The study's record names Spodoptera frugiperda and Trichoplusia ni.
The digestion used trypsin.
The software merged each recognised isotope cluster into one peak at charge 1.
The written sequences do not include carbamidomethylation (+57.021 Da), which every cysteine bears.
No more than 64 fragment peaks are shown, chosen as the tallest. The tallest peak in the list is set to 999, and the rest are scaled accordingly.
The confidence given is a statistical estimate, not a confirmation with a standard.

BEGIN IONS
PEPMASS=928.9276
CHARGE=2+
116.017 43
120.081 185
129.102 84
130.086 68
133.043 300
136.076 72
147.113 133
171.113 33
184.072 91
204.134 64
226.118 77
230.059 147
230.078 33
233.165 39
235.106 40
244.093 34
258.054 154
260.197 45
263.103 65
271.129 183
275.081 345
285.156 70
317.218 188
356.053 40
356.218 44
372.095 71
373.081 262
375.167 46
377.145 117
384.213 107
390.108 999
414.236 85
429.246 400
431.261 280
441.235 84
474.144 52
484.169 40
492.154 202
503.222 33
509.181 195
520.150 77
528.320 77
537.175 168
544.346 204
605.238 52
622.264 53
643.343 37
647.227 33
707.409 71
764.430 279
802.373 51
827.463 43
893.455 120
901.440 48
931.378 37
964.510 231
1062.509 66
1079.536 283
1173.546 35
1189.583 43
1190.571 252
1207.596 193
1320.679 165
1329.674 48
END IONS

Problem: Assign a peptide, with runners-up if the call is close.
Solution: {"CNDFLQDAEGYLNGLK": "99%"}

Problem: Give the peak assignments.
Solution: b3+ (390.108), b2+ (275.081), a1+ (133.043), y10+ (1079.536), y4+ (431.261), y7+ (764.430), b3-NH3+ (373.081), y11-NH3+ (1190.571), y9+ (964.510), y5+ (544.346), a4+ (509.181), y11+ (1207.596), y3+ (317.218), Imm-F (120.081), b4+ (537.175), y12+ (1320.679), b2-NH3+ (258.054), y1+ (147.113), internal NDF (377.145), y4-NH3+ (414.236), y1-H2O+ (129.102), b4-NH3+ (520.150), Imm-Y (136.076), y6+ (707.409), b3-H2O+ (372.095), internal LNG (285.156), y1-NH3+ (130.086), y10-NH3+ (1062.509), internal DF (263.103), y2+ (260.197), y11-H2O+ (1189.583), internal DF-CO (235.106), internal QD (244.093), internal ND (230.078), internal GL (171.113)

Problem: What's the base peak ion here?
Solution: The ion at m/z 390.108 is b3+, corresponding to the first 3 residues (CND), charge 1+.

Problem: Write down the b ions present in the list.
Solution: b2, b3 and b4.